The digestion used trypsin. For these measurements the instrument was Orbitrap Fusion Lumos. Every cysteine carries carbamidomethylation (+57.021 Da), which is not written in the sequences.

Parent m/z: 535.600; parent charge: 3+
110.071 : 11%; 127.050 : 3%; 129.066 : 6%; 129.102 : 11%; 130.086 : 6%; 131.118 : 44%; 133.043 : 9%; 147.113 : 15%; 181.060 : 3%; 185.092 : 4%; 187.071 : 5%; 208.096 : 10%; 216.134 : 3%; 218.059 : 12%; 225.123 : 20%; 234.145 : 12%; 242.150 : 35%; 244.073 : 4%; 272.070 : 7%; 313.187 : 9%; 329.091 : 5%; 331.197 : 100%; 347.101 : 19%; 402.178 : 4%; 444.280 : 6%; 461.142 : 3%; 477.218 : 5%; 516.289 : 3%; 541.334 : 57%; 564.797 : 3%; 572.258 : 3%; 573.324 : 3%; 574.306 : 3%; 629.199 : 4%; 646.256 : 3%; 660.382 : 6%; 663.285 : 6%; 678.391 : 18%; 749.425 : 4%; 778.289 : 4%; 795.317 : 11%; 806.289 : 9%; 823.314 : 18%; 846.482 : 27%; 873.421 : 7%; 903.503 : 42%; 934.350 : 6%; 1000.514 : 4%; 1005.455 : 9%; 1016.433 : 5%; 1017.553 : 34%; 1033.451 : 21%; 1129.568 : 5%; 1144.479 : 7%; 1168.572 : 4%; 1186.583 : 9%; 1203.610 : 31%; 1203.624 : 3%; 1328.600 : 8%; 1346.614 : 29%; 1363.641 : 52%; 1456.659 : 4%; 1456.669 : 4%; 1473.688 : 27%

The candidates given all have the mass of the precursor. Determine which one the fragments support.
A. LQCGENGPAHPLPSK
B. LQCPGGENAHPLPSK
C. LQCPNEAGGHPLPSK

Candidate A.

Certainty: 99%
Annotated peaks: 331.197 is y3; 541.334 is y5; 1363.641 is y13; 903.503 is y9; 242.150 is b2; 1017.553 is y10; 1203.610 is y12; 1346.614 is y13-17; 1473.688 is y14-18; 846.482 is y8; 225.123 is b2-17; 347.101 is int. CGE; 678.391 is y6; 147.113 is y1; 234.145 is y2; 218.059 is int. CG; 129.102 is y1-18; 110.071 is imm. H; 133.043 is imm. C(cam); 313.187 is y3-18; 1186.583 is y12-17; 1144.479 is b11-17; 130.086 is y1-17; 660.382 is y6-18; 444.280 is y4; 1129.568 is y11-17; 329.091 is int. CGE-18; 187.071 is int. GE; 749.425 is y7; 1000.514 is y10-17; 402.178 is b3; 185.092 is int. PS; 216.134 is y2-18; 572.258 is b11-18^2; 564.797 is y11-18^2; 461.142 is int. CGEN; 516.289 is int. PAHPL